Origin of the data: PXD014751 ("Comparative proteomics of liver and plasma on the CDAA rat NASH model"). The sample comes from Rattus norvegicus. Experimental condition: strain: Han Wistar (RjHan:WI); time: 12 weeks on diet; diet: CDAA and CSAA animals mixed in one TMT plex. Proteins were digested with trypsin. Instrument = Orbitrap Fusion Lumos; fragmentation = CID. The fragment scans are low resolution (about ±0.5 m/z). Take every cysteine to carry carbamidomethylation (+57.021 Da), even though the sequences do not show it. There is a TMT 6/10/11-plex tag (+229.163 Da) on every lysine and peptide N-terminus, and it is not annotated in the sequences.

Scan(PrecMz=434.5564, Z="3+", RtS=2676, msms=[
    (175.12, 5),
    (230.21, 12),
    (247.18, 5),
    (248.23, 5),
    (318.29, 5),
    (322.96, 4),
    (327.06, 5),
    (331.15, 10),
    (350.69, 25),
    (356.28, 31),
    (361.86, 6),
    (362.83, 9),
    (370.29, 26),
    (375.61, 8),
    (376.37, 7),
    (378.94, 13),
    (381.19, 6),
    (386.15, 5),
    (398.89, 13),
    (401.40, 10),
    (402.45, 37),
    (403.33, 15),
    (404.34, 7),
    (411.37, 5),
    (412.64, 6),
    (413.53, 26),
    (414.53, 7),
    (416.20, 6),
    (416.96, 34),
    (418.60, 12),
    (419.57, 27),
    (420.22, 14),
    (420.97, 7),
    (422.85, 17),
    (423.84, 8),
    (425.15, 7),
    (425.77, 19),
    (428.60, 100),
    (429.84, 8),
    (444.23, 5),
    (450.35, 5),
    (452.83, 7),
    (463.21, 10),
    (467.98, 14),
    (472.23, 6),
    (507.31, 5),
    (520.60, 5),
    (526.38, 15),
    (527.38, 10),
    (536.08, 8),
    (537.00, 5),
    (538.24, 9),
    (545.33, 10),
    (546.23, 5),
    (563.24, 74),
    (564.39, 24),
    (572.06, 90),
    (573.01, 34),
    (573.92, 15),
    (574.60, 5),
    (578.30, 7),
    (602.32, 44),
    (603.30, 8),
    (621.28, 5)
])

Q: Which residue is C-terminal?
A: R (arginine).

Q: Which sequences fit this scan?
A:
1. TITGHCNNR | very strong, 99%

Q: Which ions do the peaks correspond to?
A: 175.12 -> y(1), 331.15 -> b(1), 350.69 -> y(5) 2+, 370.29 -> b(5) 2+, 428.60 -> prec-H2O 3+, 444.23 -> b(2), 545.33 -> b(3), 563.24 -> y(4), 602.32 -> b(4), 603.30 -> b(4) isotope